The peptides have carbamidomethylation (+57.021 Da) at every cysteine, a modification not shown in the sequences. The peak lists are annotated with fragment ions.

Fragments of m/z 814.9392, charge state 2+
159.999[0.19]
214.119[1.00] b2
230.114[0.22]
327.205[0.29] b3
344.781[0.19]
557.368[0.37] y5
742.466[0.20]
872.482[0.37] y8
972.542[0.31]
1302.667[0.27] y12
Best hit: VNIMDALSNNPSLIK (good)
Mods: none | Mass error: +2.2 ppm | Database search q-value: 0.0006 | Measured neutral mass: 1627.864 Da | Residues the ladder does not order: V1-N2, M4-L7, S8-N10, P11-K15

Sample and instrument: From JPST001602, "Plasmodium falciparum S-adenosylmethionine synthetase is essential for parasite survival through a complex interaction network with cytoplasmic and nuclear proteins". The sample: organism: Plasmodium falciparum; strain: NF54; extract: streptavidin pull-down of biotinylated proteins; method: nanoLC-MS/MS Orbitrap Exploris 480 DDA positive mode. The proteins were cleaved with trypsin. Ions fragmented via HCD.